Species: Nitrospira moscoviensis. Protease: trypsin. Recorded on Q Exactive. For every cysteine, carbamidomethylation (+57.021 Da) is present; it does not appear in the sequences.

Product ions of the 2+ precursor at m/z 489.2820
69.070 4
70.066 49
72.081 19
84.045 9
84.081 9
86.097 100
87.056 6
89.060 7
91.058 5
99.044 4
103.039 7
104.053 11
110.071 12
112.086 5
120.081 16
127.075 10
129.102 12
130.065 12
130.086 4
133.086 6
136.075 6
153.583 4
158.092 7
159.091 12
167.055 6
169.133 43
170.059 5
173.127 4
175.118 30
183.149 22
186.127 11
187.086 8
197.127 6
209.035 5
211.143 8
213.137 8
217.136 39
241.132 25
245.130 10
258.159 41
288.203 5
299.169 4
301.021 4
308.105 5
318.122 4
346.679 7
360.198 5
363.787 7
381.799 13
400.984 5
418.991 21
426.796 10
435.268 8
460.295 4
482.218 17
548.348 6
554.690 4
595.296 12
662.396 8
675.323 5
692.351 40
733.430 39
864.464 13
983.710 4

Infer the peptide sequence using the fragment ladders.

With a charge of 2+, the precursor at m/z 489.2820 amounts to 976.549 Da as a neutral molecule.

The y ions, taken from the C-terminus, build up from water plus a proton (19.018):
y1 175.118: +156.100 = R
y2 288.203: +113.085 = L/I
y3 435.268: +147.065 = F
y4 548.348: +113.080 = L/I
y5 662.396: +114.048 = N
y6 733.430: +71.034 = A
y7 864.464: +131.034 = M
MH+ - last y ion: 113.09 = L/I

The matched sequence, IMANLFLR, has a theoretical mass of 976.553 Da. The ladders do not distinguish L from I.

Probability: 0.99
Peak assignments:
ion	m/z
imm. L/I	86.10
y6	733.43
a2	217.14
y1	175.12
imm. F	120.08
y7	864.46
imm. M	104.05
b2	245.13
y5	662.40
y3	435.27
y1-NH3	158.09
y4	548.35
imm. N	87.06
imm. R-NH3	112.09
y2	288.20
int(ANL)	299.17